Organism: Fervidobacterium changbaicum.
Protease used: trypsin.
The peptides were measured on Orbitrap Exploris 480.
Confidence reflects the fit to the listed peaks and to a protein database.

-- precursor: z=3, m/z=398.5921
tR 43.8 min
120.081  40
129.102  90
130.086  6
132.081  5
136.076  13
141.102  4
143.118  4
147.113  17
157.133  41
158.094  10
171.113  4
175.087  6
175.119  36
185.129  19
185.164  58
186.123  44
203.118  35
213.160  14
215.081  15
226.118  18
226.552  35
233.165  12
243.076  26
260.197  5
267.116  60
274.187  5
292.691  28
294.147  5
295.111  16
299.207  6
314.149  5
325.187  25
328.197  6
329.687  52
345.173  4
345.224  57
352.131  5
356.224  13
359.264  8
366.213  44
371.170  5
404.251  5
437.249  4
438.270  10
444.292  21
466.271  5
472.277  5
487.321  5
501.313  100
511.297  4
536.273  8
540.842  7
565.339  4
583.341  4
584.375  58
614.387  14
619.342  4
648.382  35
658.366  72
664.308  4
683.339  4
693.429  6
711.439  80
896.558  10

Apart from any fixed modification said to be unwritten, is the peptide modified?
None.

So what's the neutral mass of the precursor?
Evaluating 3 × (m/z − 1.00728) gives 1192.754 Da.

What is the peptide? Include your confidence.
IALGKPPIGTVK [confident, 99%]

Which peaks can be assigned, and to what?
129.102: y1-H2O
711.439: y7
157.133: a2
185.129: b2
147.113: y1
614.387: y6
356.224: y7++
233.165: b5-H2O++
896.558: y9
540.842: y11++
130.086: y1-NH3
693.429: y7-H2O
404.251: y4
Probable second peptide in the scan: M[+15.9949]FGVGIR (2+, m/z 398.21): y1 175.119, b2 295.111, y3 345.224, b3 352.131, y4 444.292, y5 501.313, y6 648.382